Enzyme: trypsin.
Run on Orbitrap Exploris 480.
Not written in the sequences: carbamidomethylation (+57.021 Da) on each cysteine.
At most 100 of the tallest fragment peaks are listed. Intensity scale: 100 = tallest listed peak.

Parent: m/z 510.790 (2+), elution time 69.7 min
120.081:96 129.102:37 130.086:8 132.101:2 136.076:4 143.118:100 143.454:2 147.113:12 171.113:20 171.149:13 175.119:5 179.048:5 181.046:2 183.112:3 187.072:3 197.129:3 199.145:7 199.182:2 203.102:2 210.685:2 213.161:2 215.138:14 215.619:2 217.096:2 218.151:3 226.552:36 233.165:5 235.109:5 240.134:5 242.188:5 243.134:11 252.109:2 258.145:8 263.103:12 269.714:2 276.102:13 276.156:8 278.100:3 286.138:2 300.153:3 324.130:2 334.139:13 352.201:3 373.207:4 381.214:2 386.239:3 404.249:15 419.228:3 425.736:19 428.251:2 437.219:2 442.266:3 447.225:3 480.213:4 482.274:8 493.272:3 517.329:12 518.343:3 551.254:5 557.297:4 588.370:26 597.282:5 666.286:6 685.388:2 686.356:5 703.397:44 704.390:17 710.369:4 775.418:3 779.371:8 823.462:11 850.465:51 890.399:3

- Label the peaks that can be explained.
  147.113 y1 +K, 276.156 y2 +E, 404.249 y3 +K, 517.329 y4 +L, 588.370 y5 +A, 703.397 y6 +D, 352.201 y6^2, 850.465 y7 +F, 425.736 y7^2, 482.274 y8^2 +L, 171.113 b2 +GL, 129.102 y1-H2O, 130.086 y1-NH3, 258.145 y2-H2O, 386.239 y3-H2O, 685.388 y6-H2O, 143.118 a2, 187.072 int. DA, 235.109 int. FD-CO, 242.188 int. LK, 263.103 int. FD, 300.153 int. DAL, 334.139 int. FDA, 428.251 int. DALK, 442.266 int. ALKE, 447.225 int. LFDA, 120.081 F immonium

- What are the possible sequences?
  GLFDALKEK (99%)

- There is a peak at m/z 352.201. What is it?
  The signal at m/z 352.201 corresponds to y6^2, namely the last 6 residues (DALKEK), charge 2+.

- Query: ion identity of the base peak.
  What appears at m/z 143.118 is a2, namely the first 2 residues (GL), charge 1+, minus CO.